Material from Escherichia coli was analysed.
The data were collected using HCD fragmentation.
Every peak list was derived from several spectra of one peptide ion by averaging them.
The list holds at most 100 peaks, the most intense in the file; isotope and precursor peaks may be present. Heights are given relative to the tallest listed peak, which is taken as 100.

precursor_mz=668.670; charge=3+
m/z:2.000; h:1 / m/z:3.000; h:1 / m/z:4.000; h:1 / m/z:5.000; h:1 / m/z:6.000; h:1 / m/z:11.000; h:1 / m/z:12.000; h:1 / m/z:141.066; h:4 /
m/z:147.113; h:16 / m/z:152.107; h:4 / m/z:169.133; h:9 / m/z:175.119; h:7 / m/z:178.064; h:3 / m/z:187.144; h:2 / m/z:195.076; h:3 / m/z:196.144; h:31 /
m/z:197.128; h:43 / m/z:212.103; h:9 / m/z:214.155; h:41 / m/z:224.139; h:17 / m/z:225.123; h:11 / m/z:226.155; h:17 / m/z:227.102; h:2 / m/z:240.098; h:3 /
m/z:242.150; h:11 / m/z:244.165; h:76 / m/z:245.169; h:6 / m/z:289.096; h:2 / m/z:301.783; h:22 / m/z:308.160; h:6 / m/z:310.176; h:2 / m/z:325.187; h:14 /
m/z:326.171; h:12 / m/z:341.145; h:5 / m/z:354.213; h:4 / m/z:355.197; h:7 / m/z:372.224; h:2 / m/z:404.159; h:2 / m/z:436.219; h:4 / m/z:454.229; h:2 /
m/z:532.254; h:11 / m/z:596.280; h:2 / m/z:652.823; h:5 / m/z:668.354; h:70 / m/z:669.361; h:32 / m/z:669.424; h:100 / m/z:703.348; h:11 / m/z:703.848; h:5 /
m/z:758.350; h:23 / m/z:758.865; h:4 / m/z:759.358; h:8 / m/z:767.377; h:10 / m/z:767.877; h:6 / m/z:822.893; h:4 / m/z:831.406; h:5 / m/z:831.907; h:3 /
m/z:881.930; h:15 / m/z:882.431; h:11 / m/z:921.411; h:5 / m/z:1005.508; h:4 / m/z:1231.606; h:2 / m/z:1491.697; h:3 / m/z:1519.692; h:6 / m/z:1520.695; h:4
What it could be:
#1 QLTQQTLNRYPEC[+57.0215]QPK, 0.99
Matched intensity: 49% | Bonds covered: 12 of 15 | Taxon: Escherichia coli | Order not shown by the fragments: Q1-L2, N8-R9, P11-E12
Assigned peaks: 244.165 [y2] | 214.155 [a2] | 758.350 [y6] | 224.139 [b2-H2O] | 226.155 [y2-H2O] | 147.113 [y1] | 881.930 [y14 2+] | 325.187 [b3-H2O] | 326.171 [b3-NH3] | 242.150 [b2] | 225.123 [b2-NH3] | 882.431 [y14 2+ M+1] | 703.348 [y11 2+] | 532.254 [y4] | 767.377 [y12 2+] | 759.358 [y6 M+1] | 355.197 [y3-NH3] | 245.169 [y2 M+1] | 767.877 [y12 2+ M+1] | 831.406 [y13 2+] | 703.848 [y11 2+ M+1] | 921.411 [y7] | 652.823 [y10 2+] | 822.893 [y13-NH3 2+] | 354.213 [y3-H2O] | 758.865 [y12-NH3 2+] | 831.907 [y13 2+ M+1] | 454.229 [b4-NH3] | 227.102 [int(PE)] | 596.280 [y9 2+] | 289.096 [int(C[+57.0215]Q)] | 372.224 [y3]